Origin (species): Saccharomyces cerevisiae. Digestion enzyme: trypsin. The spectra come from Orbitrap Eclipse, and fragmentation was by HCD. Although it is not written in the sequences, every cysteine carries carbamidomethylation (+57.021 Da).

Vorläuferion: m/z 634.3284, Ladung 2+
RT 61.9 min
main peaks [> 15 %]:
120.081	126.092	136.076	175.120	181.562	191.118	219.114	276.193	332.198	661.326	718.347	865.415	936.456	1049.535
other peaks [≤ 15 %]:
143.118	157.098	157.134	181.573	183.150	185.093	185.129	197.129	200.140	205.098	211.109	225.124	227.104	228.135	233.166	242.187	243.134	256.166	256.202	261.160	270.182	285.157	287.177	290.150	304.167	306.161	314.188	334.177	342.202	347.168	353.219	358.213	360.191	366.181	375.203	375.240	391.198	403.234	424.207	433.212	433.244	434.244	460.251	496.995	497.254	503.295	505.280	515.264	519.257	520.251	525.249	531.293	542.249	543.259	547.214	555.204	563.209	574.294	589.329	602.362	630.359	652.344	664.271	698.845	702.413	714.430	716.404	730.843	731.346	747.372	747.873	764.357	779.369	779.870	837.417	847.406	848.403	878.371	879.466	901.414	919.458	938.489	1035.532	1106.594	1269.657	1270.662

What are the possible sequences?
  AFLAFGSNIGDR (0.99)

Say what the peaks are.
| m/z | ion |
|---|---|
| 865.415 | y8 |
| 936.456 | y9 |
| 718.347 | y7 |
| 219.114 | b2 |
| 191.118 | a2 |
| 332.198 | b3 |
| 120.081 | Imm-F |
| 1049.535 | y10 |
| 175.120 | y1 |
| 661.326 | y6 |
| 403.234 | b4 |
| 228.135 | internal NI |
| 347.168 | y3 |
| 574.294 | y5 |
| 157.134 | internal LA-CO |
| 261.160 | internal FL |
| 460.251 | y4 |
| 185.129 | internal LA |
| 375.240 | a4 |
| 290.150 | y2 |
| 433.212 | y8++ |
| 233.166 | internal FL-CO |
| 205.098 | internal FG |
| 424.207 | y8-H2O++ |
| 285.157 | internal NIG |
| 200.140 | internal NI-CO |
| 848.403 | y8-H2O 13C |
| 314.188 | b3-H2O |
| 847.406 | y8-H2O |

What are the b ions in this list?
b2, b3 and b4.

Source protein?
Folic acid synthesis protein FOL1 (FOL1, P53848), residues 300 to 311.